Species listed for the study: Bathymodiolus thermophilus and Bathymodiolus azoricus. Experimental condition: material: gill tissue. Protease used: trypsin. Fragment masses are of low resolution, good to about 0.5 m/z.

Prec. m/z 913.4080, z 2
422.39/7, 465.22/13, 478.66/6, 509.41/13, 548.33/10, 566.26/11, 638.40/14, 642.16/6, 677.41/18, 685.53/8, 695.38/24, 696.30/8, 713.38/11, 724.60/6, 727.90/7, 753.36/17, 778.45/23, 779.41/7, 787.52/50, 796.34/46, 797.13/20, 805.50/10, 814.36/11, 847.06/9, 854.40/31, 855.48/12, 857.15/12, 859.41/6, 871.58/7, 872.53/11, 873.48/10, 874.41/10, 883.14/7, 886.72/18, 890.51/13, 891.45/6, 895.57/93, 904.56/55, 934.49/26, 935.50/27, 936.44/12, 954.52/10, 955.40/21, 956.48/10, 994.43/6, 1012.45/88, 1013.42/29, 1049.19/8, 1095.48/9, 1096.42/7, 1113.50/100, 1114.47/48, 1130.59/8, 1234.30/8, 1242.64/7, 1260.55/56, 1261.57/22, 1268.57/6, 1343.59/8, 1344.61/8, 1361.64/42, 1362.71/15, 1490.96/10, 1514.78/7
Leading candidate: YATETFTGTTDESGAFK
Chance of being right: 99%
Lower-ranked matches: none found
PTMs: none
Molecular formula: C80H116N18O31
Calculated monoisotopic mass: 1824.8054 Da
Error: -2.2 ppm
Residues the ladder does not order: Y1-E4, G14-K17
Peaks accounted for:
422.39,y4
465.22,b4
509.41,y5
548.33,b5-H2O or y11-H2O^2
566.26,b5
638.40,y6
695.38,b6-H2O
713.38,b6
753.36,y7
787.52,y15-H2O^2
796.34,b7-H2O or y15^2
814.36,b7
854.40,y8
855.48,y8+i
871.58,b8
904.56,prec-H2O^2
954.52,b9-H2O
955.40,y9
956.48,y9+i
994.43,y10-H2O
1012.45,y10
1013.42,y10+i
1095.48,y11-H2O
1113.50,y11
1114.47,y11+i
1242.64,y12-H2O
1260.55,y12
1261.57,y12+i
1343.59,y13-H2O
1344.61,y13-NH3
1361.64,y13
1362.71,y13+i
1514.78,b15-H2O